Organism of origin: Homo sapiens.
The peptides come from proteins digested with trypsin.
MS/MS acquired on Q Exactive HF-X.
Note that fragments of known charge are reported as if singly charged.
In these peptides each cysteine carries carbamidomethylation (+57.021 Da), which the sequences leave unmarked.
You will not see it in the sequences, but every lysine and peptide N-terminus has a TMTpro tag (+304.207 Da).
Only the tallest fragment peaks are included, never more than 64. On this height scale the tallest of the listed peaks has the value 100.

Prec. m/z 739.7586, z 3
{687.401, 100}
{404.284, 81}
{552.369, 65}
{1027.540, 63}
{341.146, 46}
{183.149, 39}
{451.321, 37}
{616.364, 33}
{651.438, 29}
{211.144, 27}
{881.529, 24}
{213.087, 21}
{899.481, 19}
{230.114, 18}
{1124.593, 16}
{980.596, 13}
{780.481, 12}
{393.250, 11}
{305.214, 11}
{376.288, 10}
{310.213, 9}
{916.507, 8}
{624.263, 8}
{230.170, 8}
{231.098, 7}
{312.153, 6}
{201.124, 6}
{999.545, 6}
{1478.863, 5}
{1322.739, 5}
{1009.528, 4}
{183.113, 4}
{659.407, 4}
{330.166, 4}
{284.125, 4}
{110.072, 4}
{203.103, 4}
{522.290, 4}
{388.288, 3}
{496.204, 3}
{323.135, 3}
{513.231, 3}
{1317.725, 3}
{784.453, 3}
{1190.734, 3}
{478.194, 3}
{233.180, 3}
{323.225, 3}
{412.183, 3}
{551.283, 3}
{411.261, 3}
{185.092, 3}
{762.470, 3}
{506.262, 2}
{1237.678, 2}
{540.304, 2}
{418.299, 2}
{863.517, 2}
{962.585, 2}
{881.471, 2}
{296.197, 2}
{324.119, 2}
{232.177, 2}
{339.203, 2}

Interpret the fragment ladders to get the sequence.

With m/z 739.7586 and charge 3+, the precursor has a neutral mass of 2216.254 Da.

y series from the C-terminal end, starting value H2O + H+ (19.018):
y1 451.321: +432.303 = K(+304.21)
y2 552.369: +101.048 = T
y3 651.438: +99.069 = V
y4 780.481: +129.043 = E
y5 881.529: +101.048 = T
y6 980.596: +99.067 = V
y8 1190.734: +210.138 = a gap that may be L/I + P (this step gives no order)
Step from the final y ion to the whole peptide (MH+): 1026.53 = an unassigned stretch

Stepping through the b ions from the N-terminus, beginning from a proton (1.007):
b1 404.284: +403.277 = V with the terminal +304.21
b3 616.364: +212.080 = a gap that may be D + P (this step gives no order)
b4 687.401: +71.037 = A
b5 784.453: +97.052 = P
b6 899.481: +115.028 = D
b7 1027.540: +128.059 = Q
b8 1124.593: +97.053 = P
b9 1237.678: +113.085 = L/I

Result: V{212.080}APDQPLVTEVTK, incomplete where a mass is shown. I and L are not distinguished.

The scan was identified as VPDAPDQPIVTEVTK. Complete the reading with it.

PD weighs 212.080, for the gap of 212.080.
Total: 2216.255 Da calculated, 2216.254 Da from the precursor.

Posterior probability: 99%
Interpreted peaks: 183.113 (int(VT-H2O)); 183.149 (int(PI-CO)); 185.092 (int(PD-CO)); 201.124 (int(VT)); 203.103 (int(TE-CO)); 211.144 (int(PI)); 213.087 (int(PD)); 231.098 (int(TE)); 284.125 (int(PDA)); 305.214 (intact tag); 310.213 (int(PIV)); 330.166 (int(VTE)); 339.203 (int(QPI)); 341.146 (int(PDQ)); 376.288 (a1); 404.284 (b1); 411.261 (int(PIVT)); 412.183 (int(APDQ)); 451.321 (y1); 496.204 (int(PDAPD)); 540.304 (int(PIVTE)); 551.283 (int(PDQPI)); 552.369 (y2); 616.364 (b3); 624.263 (int(PDAPDQ)); 651.438 (y3); 659.407 (a4); 687.401 (b4); 762.470 (y4-H2O); 780.481 (y4); 784.453 (b5); 863.517 (y5-H2O); 881.471 (b6-H2O); 881.529 (y5); 899.481 (b6); 962.585 (y6-H2O); 980.596 (y6); 999.545 (a7); 1009.528 (b7-H2O); 1027.540 (b7); 1124.593 (b8); 1190.734 (y8); 1237.678 (b9)